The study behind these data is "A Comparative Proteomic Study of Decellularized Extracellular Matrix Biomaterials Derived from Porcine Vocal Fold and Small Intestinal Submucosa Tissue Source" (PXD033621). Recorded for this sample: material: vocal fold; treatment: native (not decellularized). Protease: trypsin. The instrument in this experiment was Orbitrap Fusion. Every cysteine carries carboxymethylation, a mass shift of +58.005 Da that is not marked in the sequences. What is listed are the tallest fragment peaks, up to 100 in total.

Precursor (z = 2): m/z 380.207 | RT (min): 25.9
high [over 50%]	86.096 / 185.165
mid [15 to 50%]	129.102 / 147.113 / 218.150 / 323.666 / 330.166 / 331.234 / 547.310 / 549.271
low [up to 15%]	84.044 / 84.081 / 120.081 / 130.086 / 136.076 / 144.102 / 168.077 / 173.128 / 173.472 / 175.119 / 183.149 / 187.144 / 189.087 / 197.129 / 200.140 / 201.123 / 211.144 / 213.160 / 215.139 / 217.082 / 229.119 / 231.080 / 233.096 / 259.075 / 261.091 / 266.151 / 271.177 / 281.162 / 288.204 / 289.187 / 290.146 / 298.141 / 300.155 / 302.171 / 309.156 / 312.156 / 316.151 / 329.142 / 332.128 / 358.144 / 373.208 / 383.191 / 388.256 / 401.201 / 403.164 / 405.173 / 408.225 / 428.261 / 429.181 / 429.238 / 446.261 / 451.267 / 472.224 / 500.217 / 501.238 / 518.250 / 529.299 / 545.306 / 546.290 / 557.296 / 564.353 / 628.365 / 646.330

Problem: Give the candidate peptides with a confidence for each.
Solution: LPCVAAK
P(correct): 99%

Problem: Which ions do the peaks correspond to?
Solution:
  147.113 y1
  218.150 y2
  289.187 y3
  388.256 y4
  549.271 y5
  646.330 y6
  323.666 y6(2+)
  211.144 b2
  129.102 y1-18
  130.086 y1-17
  200.140 y2-18
  201.123 y2-17
  271.177 y3-18
  183.149 a2
  231.080 int. PC-28
  233.096 int. CV-28
  259.075 int. PC
  261.091 int. CV
  332.128 int. CVA
  358.144 int. PCV
  403.164 int. CVAA
  429.181 int. PCVA
  500.217 int. PCVAA
  84.081 K-17 immonium
  86.096 L/I immonium

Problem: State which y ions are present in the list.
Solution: y1, y2, y3, y4, y5 and y6.

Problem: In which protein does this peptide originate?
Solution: Citrate synthase, mitochondrial (CS, P00889), residues 209 to 215 (not unique: other genes encoding it, 4).